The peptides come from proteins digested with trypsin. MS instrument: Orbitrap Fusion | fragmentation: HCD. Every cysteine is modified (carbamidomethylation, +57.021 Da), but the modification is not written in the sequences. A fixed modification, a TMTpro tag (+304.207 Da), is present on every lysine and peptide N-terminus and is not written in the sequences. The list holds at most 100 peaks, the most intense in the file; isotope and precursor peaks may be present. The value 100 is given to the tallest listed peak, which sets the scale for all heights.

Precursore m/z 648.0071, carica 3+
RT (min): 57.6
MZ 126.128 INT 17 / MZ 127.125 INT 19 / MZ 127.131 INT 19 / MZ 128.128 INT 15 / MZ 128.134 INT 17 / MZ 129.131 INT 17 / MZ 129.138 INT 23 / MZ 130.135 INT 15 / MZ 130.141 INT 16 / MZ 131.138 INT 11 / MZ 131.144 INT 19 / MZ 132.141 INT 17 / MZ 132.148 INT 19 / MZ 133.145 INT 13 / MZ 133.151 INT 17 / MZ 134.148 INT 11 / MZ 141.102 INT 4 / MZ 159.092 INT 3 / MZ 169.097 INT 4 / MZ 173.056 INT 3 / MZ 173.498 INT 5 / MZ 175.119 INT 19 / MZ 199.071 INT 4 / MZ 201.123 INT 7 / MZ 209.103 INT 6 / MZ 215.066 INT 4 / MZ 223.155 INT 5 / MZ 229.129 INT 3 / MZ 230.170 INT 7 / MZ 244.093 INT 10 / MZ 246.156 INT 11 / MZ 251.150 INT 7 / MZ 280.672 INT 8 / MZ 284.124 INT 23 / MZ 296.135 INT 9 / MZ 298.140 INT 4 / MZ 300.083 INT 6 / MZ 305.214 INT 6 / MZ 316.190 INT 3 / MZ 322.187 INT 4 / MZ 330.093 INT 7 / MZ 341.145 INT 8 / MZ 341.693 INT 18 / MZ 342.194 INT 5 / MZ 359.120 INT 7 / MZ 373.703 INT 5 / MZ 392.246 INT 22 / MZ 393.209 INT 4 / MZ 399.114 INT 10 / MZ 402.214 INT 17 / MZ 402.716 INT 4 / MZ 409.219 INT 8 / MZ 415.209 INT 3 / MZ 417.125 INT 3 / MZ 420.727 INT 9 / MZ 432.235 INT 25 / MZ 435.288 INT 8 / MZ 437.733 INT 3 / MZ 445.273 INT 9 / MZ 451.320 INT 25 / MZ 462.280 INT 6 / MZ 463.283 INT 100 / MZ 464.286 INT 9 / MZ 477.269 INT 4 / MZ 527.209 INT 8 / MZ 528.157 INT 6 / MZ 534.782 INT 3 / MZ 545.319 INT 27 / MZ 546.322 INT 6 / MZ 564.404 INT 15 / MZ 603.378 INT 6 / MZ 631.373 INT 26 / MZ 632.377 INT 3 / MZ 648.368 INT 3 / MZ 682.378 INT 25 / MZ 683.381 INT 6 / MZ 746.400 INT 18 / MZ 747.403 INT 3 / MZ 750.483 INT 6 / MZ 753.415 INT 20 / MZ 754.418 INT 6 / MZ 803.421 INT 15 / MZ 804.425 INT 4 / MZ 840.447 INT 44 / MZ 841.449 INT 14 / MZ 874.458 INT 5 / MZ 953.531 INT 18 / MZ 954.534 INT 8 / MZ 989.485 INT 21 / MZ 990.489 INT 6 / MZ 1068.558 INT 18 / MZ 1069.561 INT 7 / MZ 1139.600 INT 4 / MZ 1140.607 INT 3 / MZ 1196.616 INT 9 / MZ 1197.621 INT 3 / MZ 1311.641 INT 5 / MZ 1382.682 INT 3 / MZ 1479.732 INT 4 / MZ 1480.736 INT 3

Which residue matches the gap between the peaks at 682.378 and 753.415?
gap=71.037; residue=alanine (A); residue mass=71.037

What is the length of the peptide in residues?
16 residues long.

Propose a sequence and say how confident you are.
SAPADGADLSAHLWAR [99%]

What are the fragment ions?
126.128	reporter ion
127.125	reporter ion
127.131	reporter ion
128.128	reporter ion
128.134	reporter ion
129.131	reporter ion
129.138	reporter ion
130.135	reporter ion
130.141	reporter ion
131.138	reporter ion
131.144	reporter ion
132.141	reporter ion
132.148	reporter ion
133.145	reporter ion
133.151	reporter ion
134.148	reporter ion
141.102	AP-CO internal
159.092	W immonium
169.097	AP internal
173.056	DG internal
175.119	y(1)
201.123	LS internal
209.103	AH internal
223.155	HL-CO internal
229.129	y(2)-NH3
244.093	ADG internal
246.156	y(2)
251.150	HL internal
284.124	PAD internal
296.135	SAH internal
305.214	tag ion
322.187	AHL internal
341.145	PADG internal
341.693	y(5)^2
342.194	y(5)^2 isotope
359.120	DGAD internal
392.246	b(1)
409.219	LSAH internal
415.209	y(3)-NH3
420.727	y(7)^2
432.235	y(3)
435.288	a(2)
445.273	b(2)-H2O
463.283	b(2)
464.286	b(2) isotope
477.269	y(8)^2
527.209	PADGAD internal
534.782	y(9)^2
545.319	y(4)
546.322	y(4) isotope
603.378	a(4)
631.373	b(4)
632.377	b(4) isotope
682.378	y(5)
683.381	y(5) isotope
746.400	b(5)
747.403	b(5) isotope
753.415	y(6)
754.418	y(6) isotope
803.421	b(6)
804.425	b(6) isotope
840.447	y(7)
841.449	y(7) isotope
874.458	b(7)
953.531	y(8)
954.534	y(8) isotope
989.485	b(8)
990.489	b(8) isotope
1068.558	y(9)
1069.561	y(9) isotope
1139.600	y(10)
1140.607	y(10) isotope
1196.616	y(11)
1197.621	y(11) isotope
1311.641	y(12)
1382.682	y(13)
1479.732	y(14)
1480.736	y(14) isotope

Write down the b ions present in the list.
b1, b2, b4, b5, b6, b7 and b8.

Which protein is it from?
5'-nucleotidase domain-containing protein 2 (Nt5dc2, Q6Q0N3), residues 49 to 64.